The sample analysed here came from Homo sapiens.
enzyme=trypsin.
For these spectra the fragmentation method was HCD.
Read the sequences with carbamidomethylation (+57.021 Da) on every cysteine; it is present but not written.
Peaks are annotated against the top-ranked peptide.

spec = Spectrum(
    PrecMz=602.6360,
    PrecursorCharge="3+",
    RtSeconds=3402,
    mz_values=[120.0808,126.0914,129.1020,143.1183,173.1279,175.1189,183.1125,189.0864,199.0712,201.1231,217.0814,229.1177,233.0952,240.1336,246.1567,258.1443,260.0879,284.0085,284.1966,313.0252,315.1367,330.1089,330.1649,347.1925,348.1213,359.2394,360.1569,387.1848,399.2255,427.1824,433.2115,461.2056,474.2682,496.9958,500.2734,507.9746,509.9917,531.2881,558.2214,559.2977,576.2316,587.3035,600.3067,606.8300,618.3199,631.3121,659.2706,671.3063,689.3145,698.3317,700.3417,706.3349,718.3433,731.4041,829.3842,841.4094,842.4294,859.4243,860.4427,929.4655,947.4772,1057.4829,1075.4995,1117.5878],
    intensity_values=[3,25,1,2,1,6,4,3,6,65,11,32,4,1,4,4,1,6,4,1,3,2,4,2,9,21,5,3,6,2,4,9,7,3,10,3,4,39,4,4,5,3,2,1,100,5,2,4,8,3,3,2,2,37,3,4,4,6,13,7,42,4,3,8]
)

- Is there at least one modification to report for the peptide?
  Yes. To report: acetylation on K7.

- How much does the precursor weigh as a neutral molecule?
  Neutral mass: 1804.886 Da; formula: (m/z − 1.00728) × 3.

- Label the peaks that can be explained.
  y1 +R 175.1189
y2 +A 246.1567
y3 +L 359.2394
y4 +D 474.2682
y5 +G 531.2881
y6 +S 618.3199
y7 +I 731.4041
y8 +E 860.4427
y9 +S 947.4772
y10 +K[+42.0106] 1117.5878
y10(2+) 559.2977
b2 +DL 229.1177
b3 +M 360.1569
b4 +T 461.2056
b5 +D 576.2316
b6 +L 689.3145
b7 +K[+42.0106] 859.4243
b9 +SE 1075.4995
y6-18 600.3067
y8-18 842.4294
y9-18 929.4655
y11-18(2+) 606.8300
b5-18 558.2214
b6-18 671.3063
b7-18 841.4094
b9-18 1057.4829
a2 201.1231
a4 433.2115
int(TD-28) 189.0864
int(TD-18) 199.0712
int(TD) 217.0814
int(MT) 233.0952
int(K[+42.0106]S-18) 240.1336
int(K[+42.0106]S) 258.1443
int(SGD) 260.0879
int(LK[+42.0106]) 284.1966
int(MTD-18) 330.1089
int(TDL) 330.1649
int(MTD) 348.1213
int(K[+42.0106]SE) 387.1848
int(DLK[+42.0106]) 399.2255
int(TDLK[+42.0106]) 500.2734
immonium K(ac)-17 126.0914
immonium K(ac) 143.1183

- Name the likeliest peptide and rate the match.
  DLMTDLK[+42.0106]SEISGDLAR
Match confidence: confident

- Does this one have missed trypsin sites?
  Count: 0.

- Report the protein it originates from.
  Annexin A6 (ANXA6, P08133), residues 412 to 427.

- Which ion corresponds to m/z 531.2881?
  m/z 531.2881, ion y5, the last 5 residues (GDLAR), charge 1+.

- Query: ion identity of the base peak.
  Ion y6 is the peak at m/z 618.3199: the last 6 residues (SGDLAR), charge 1+.